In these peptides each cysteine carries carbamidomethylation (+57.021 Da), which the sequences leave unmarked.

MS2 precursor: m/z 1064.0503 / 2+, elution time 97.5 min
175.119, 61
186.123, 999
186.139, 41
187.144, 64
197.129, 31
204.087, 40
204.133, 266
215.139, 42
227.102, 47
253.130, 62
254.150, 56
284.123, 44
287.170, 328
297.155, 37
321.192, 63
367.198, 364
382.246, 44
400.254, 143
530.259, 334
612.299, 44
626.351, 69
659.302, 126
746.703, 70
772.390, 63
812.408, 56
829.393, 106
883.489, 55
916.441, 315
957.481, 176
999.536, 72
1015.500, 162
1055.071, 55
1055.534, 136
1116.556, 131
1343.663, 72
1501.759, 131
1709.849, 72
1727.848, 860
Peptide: LTGKPEGTVQTVSGLEYYGK, 99%
Modified residues: none
Chemical formula: C95H151N23O32
Error: -1.6 ppm
Matched intensity: 84%
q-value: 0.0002
Annotated peaks: 186.123 (y2-H2O), 187.144 (a2), 197.129 (b2-H2O), 204.133 (y2), 215.139 (b2), 227.102 (int. PE), 254.150 (b3-H2O), 284.123 (int. PEG), 287.170 (int. TGK), 367.198 (y3), 382.246 (b4-H2O), 400.254 (b4), 530.259 (y4), 612.299 (int. PEGTVQ), 626.351 (b6), 659.302 (y5), 772.390 (y6), 883.489 (b9), 916.441 (y8), 1015.500 (y9), 1055.534 (parent-NH3++), 1116.556 (y10), 1501.759 (y14), 1709.849 (y16-H2O), 1727.848 (y16)

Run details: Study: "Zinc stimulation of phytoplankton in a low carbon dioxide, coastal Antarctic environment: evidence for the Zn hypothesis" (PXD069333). Experimental condition: organism: marine phytoplankton community (marine metagenome); material: seawater particulate biomass on GFF filter; setting: coastal Antarctic surface ocean, shipboard incubation. Digested with trypsin. Note that the instrument was Orbitrap Fusion.